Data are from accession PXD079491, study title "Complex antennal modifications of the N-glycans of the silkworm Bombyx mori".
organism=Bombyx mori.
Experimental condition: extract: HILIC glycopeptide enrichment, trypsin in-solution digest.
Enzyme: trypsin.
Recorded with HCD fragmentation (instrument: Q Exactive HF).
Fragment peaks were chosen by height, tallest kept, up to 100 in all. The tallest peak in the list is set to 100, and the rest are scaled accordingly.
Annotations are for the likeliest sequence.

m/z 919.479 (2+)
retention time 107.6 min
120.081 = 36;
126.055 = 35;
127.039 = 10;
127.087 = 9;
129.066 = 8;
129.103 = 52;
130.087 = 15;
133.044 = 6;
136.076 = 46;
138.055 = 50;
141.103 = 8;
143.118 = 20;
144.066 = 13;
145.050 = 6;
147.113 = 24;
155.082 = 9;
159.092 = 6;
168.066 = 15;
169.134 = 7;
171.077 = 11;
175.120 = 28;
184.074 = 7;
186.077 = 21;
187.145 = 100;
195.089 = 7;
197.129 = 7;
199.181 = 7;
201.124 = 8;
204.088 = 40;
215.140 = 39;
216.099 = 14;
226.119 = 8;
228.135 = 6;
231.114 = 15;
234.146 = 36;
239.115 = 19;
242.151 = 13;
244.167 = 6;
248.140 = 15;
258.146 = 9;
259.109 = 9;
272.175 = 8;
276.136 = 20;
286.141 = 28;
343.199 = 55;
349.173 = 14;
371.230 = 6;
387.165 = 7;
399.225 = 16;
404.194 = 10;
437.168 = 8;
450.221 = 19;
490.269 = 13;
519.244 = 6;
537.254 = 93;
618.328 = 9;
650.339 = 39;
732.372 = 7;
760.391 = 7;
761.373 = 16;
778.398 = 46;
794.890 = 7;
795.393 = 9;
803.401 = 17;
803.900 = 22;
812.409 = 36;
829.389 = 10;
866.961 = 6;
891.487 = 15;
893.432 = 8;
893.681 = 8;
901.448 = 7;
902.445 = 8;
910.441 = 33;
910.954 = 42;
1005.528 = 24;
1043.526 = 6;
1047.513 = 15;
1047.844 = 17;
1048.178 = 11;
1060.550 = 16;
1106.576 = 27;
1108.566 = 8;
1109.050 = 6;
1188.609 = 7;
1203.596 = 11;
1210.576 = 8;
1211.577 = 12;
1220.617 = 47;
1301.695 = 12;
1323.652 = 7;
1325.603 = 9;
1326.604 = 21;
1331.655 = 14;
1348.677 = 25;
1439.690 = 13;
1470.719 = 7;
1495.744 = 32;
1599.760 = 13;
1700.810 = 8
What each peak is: 147.113 [y1]; 234.146 [y2]; 349.173 [y3]; 450.221 [y4]; 537.254 [y5]; 650.339 [y6]; 778.398 [y7]; 891.487 [y8]; 1005.528 [y9]; 1106.576 [y10]; 1220.617 [y11]; 1348.677 [y12]; 1495.744 [y13]; 812.409 [y14++]; 215.140 [b2]; 343.199 [b3]; 490.269 [b4]; 618.328 [b5]; 732.372 [b6]; 1060.550 [b9]; 1188.609 [b10]; 1301.695 [b11]; 129.103 [y1-H2O]; 130.087 [y1-NH3]; 519.244 [y5-H2O]; 760.391 [y7-H2O]; 761.373 [y7-NH3]; 1203.596 [y11-NH3]; 1331.655 [y12-NH3]; 803.401 [y14-H2O++]; 803.900 [y14-NH3++]; 197.129 [b2-H2O]; 1043.526 [b9-NH3]; 187.145 [a2]; 910.954 [parent-NH3++]; 201.124 [int IS]; 216.099 [int NT]; 228.135 [int NI]; 242.151 [int IQ]; 248.140 [int QF-CO]; 276.136 [int QF]; 404.194 [int QFQ]; 120.081 [immonium F]
Ranked matches:
#1 TIQFQNTNIQISTDSK (0.99)
Modified residues: none; Formula: C78H128N22O29; Theoretical neutral mass: 1836.9218 Da; Matched intensity: 59%; Bonds covered: 14 of 15; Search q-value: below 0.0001; Source protein: E3 SUMO-protein ligase RanBP2 (A0A8R2M252); Position in protein: 1774-1789; Species: Bombyx mori; Neutral mass: 1836.943 Da